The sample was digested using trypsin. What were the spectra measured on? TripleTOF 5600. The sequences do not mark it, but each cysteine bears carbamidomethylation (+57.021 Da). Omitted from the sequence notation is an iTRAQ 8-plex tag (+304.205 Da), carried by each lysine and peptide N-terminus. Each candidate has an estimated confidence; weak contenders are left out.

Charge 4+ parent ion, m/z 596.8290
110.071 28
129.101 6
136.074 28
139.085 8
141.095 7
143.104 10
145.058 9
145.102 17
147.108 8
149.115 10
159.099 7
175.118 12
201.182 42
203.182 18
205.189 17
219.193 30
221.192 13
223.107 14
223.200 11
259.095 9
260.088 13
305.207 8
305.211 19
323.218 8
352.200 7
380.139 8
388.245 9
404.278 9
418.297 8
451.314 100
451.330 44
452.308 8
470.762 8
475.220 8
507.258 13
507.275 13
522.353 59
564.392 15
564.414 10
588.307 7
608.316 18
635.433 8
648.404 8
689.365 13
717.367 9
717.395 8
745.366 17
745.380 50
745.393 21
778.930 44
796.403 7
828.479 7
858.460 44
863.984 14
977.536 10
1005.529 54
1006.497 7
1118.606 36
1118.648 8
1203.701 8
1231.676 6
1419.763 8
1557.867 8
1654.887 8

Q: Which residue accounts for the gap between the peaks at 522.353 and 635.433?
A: gap=113.080; residue=leucine or isoleucine (L/I); residue mass=113.084

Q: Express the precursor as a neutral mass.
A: The expression (m/z − 1.00728) × 4 evaluates to 2383.287 Da.

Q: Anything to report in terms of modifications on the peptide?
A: No modifications to list.

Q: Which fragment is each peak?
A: 451.314 = y1, 522.353 = y2, 1005.529 = b6, 745.380 = b4, 858.460 = b5, 1118.606 = b7, 110.071 = imm H, 305.211 = cleaved tag, 608.316 = b3, 507.275 = b2, 260.088 = SGD internal, 977.536 = a6, 635.433 = y3, 1203.701 = a8, 1419.763 = b10, 1231.676 = b8

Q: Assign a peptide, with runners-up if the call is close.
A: SDTHIFIIMGASGDLAK
Probability correct: 99%

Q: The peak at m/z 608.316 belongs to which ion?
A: m/z 608.316 is b3: the first 3 residues (SDT), charge 1+.

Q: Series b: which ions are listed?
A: b2, b3, b4, b5, b6, b7, b8 and b10.

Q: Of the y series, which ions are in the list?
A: y1, y2 and y3.